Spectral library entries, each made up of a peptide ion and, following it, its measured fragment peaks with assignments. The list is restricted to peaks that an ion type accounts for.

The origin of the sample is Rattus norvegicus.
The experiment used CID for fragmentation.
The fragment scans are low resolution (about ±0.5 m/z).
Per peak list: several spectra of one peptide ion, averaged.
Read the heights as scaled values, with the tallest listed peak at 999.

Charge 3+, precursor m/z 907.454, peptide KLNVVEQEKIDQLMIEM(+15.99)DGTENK
548.30	439	y5
549.30	167	y5 isotope
554.40	204	b5
649.10	510	b11++ or y11++
663.30	183	y6
683.40	163	b6
769.40	367	b13++
810.30	315	y7
835.20	492	b14++
891.70	999	b15++
939.40	529	y8
956.20	251	b16++
1052.40	671	y9
1053.40	342	y9 isotope
1083.80	182	y18++
1087.20	708	b18++
1133.70	325	y19++
1166.50	188	b20++ or y10-NH3
1183.50	671	y10
1184.40	395	y10 isotope
1230.50	347	b21++
1240.30	282	y21++
1287.90	263	b22++ or y22-H2O++
1296.50	712	y11 or y22++
1424.50	185	y12
Estimated confidence: 0.99

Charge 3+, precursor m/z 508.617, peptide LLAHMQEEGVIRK
199.20	42	a2
227.10	42	b2
416.30	107	y3
433.50	270	y11+++
545.50	99	y9++
572.40	114	y5
573.40	39	y5 isotope
614.00	209	y10++
640.50	115	y11-H2O++
649.50	999	y11++
701.50	37	y6
706.10	133	y12++
823.30	50	b7
Estimated confidence: 0.99

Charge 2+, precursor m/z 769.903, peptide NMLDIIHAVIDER
304.20	765	y2
359.20	98	b3
419.20	93	y3
474.30	190	b4
532.30	141	y4
587.20	158	b5
631.40	243	y5
632.40	98	y5 isotope
647.50	213	y11++
700.40	106	b6
702.30	470	y6
761.20	242	prec-H2O++
837.40	206	b7
839.40	916	y7
840.40	344	y7 isotope
908.40	199	b8
909.40	112	b8 isotope
952.40	732	y8
953.50	276	y8 isotope
1007.50	219	b9
1008.50	106	b9 isotope
1065.50	227	y9
1066.70	119	y9 isotope
1120.50	178	b10
1121.60	95	b10 isotope
1180.60	288	y10
1181.60	130	y10 isotope
1218.60	144	b11-NH3
1219.50	106	b11-NH3 isotope
1235.50	999	b11
1236.50	510	b11 isotope
Estimated confidence: 0.99

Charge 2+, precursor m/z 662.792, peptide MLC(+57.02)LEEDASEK
217.10	123	a2
245.10	111	b2
363.30	143	y3
405.20	335	b3
406.20	65	b3 isotope
434.30	131	y4
541.00	999	y9++
549.30	208	y5
550.30	58	y5 isotope
619.30	80	a5
629.20	93	b5-H2O
647.30	202	b5
648.20	91	b5 isotope
678.30	188	y6
679.30	64	y6 isotope
776.40	75	b6
789.30	70	y7-H2O
807.30	615	y7
808.40	213	y7 isotope
920.40	590	y8
921.40	249	y8 isotope
962.30	103	b8
1080.40	745	y9
1081.40	331	y9 isotope
Estimated confidence: 0.99

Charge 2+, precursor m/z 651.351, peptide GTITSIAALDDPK
226.10	78	y2-H2O
244.10	346	y2 or a3
359.30	378	y3
373.20	115	b4
442.20	135	b5-H2O
474.20	525	y4
545.20	77	a6
572.40	188	y11++
573.30	280	b6
587.20	450	y5
616.30	85	a7
626.30	679	b7-H2O
627.30	99	b7-H2O isotope
642.40	780	prec-H2O++
697.30	181	b8-H2O
715.40	192	b8
729.30	999	y7
730.40	102	y7 isotope
828.30	360	b9
829.40	77	b9 isotope
842.40	313	y8
929.50	351	y9
930.50	80	y9 isotope
943.40	590	b10
944.40	107	b10 isotope
1030.50	231	y10
1040.40	80	b11-H2O
Estimated confidence: 0.99